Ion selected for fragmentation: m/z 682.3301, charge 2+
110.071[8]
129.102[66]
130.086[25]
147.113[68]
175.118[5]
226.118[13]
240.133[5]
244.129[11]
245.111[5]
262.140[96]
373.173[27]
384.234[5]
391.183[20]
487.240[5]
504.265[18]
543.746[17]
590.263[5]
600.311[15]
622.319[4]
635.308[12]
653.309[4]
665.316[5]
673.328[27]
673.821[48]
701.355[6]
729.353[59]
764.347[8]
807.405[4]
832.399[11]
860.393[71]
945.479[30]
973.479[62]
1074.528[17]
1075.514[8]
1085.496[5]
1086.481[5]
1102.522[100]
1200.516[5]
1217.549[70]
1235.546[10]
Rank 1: RVQSEEMLEDK (99%)
Calculated monoisotopic mass: 1362.6449 Da; Explained intensity: 91%; Cleavages seen: 7 of 10; From protein: Probable ATP-dependent RNA helicase DHX37 (DHX37, Q8IY37); Residues the ladder does not order: R1-Q3, S4-E5
Peak annotations:
mz,ion
129.102,y(1)-H2O
130.086,y(1)-NH3
147.113,y(1)
244.129,y(2)-H2O
245.111,y(2)-NH3
262.140,y(2)
373.173,y(3)-H2O
384.234,b(3)
391.183,y(3)
487.240,b(8)²⁺
504.265,y(4)
600.311,b(5)
635.308,y(5)
673.328,parent-H2O²⁺
673.821,parent-NH3²⁺
701.355,a(6)
729.353,b(6)
764.347,y(6)
832.399,a(7)
860.393,b(7)
945.479,a(8)
973.479,b(8)
1074.528,a(9)
1085.496,b(9)-NH3
1102.522,b(9)
1200.516,b(10)-NH3
1217.549,b(10)

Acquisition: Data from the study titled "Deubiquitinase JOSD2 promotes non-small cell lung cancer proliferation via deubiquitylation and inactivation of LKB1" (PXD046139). The sample material stems from Homo sapiens. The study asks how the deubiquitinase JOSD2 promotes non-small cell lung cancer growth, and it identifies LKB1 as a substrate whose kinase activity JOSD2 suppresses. Experimental condition: material: cell lysate affinity pull-down. Proteins were subjected to digestion with trypsin. Acquired on Q Exactive Plus with HCD.